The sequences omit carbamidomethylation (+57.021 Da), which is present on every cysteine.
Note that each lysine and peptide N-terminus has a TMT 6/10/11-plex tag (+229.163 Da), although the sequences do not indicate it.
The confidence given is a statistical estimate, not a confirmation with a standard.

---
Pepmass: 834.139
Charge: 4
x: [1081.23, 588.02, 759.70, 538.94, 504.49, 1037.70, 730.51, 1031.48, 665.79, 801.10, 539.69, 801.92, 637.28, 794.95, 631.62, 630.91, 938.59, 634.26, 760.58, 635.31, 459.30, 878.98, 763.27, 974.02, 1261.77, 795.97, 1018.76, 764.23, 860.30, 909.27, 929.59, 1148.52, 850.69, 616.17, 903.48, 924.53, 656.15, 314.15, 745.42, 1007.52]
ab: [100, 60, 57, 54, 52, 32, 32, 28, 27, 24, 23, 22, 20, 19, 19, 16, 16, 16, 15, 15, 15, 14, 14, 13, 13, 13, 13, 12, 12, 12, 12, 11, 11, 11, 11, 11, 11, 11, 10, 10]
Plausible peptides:
1. TQPVTFDEIQEVEEEGVS(ph)PM(ox)EEEK	99%
Modified residues: phosphorylation on S18 and oxidation on M20
Formula: C134[13C]8H224N29[15N]2O56PS
Share of listed intensity explained: 41%
Bonds covered: 11 of 23
Observed mass: 3332.527 Da
Peak identities: 634.26 [y3], 763.27 [y4], 1007.52 [y6], 504.49 [y6 2+], 665.79 [y9 2+], 730.51 [y10 2+], 794.95 [y11 2+], 909.27 [y13 2+], 1037.70 [y15 2+], 459.30 [b2], 903.48 [b6], 630.91 [b9 2+], 1031.48 [b16 2+], 538.94 [y7-H3PO4 2+], 924.53 [y14-H3PO4 2+], 637.28 [b4-H2O or y8 2+]

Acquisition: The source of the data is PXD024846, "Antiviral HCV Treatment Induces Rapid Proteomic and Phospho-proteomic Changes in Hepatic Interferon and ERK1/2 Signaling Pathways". The analysed material came from Homo sapiens. Acquisition was done on Orbitrap Fusion. Low-resolution MS/MS; allow 0.5 m/z on fragment masses.